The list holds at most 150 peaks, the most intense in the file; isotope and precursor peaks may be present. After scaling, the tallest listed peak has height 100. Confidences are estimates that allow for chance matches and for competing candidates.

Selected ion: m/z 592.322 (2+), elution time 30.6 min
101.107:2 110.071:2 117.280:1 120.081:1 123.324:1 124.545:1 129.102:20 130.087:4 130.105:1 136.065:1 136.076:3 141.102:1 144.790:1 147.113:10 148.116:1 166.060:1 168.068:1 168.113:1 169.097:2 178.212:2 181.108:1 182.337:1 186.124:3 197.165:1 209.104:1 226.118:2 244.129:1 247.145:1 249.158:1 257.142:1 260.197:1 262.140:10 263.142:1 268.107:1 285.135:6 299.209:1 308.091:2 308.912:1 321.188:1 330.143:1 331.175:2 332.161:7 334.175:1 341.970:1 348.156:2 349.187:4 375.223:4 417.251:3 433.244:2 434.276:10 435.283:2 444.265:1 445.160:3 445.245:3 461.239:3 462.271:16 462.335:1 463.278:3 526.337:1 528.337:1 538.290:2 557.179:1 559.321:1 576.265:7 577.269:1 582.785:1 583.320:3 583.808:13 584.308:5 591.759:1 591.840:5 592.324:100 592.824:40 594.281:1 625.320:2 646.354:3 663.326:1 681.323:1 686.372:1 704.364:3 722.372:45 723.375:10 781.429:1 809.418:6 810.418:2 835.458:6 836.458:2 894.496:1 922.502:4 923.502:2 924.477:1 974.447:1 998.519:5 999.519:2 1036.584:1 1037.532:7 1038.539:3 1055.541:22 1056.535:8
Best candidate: KGYIPSYLDK
Probability correct: 0.99
PTMs: none | Formula: C56H86N12O16 | Calculated mass: 1182.6285 Da | Explained intensity: 88% | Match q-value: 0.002 | Observed mass: 1182.629 Da | Stretches of unproven order: none
What each peak is: a1 = 101.107 | y1-H2O = 129.102 | y1-NH3 = 130.087 | y1-H2O 13C = 130.105 | imm. Y = 136.076 | y1 = 147.113 | y1 13C = 148.116 | b2-H2O = 168.113 | b2-NH3 = 169.097 | b2 = 186.124 | y2-H2O = 244.129 | y2 = 262.140 | y2 13C = 263.142 | a3 = 321.188 | PSY-H2O internal = 330.143 | b3-H2O = 331.175 | b3-NH3 = 332.161 | GYI internal = 334.175 | PSY internal = 348.156 | b3 = 349.187 | y3 = 375.223 | a4 = 434.276 | a4 13C = 435.283 | b4-H2O = 444.265 | b4-NH3 = 445.245 | YIPS internal = 461.239 | b4 = 462.271 | b4 13C = 463.278 | y4 = 538.290 | b5 = 559.321 | PSYLD internal = 576.265 | PSYLD internal 13C = 577.269 | prec-H2O^2+ = 583.320 | prec-NH3^2+ = 583.808 | prec-NH3^2+ 13C = 584.308 | prec^2+ = 592.324 | prec^2+ 13C = 592.824 | y5 = 625.320 | b6 = 646.354 | y6-H2O = 704.364 | y6 = 722.372 | y6 13C = 723.375 | a7 = 781.429 | b7 = 809.418 | b7 13C = 810.418 | y7 = 835.458 | y7 13C = 836.458 | b8 = 922.502 | b8 13C = 923.502 | y8 = 998.519 | y8 13C = 999.519 | b9 = 1037.532 | b9 13C = 1038.539 | y9 = 1055.541

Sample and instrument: Sample conditions: run type: standard; material: synthetic tryptic peptide pool. MS/MS on Orbitrap Fusion ETD, fragmentation by HCD. The peptides are synthetic standards.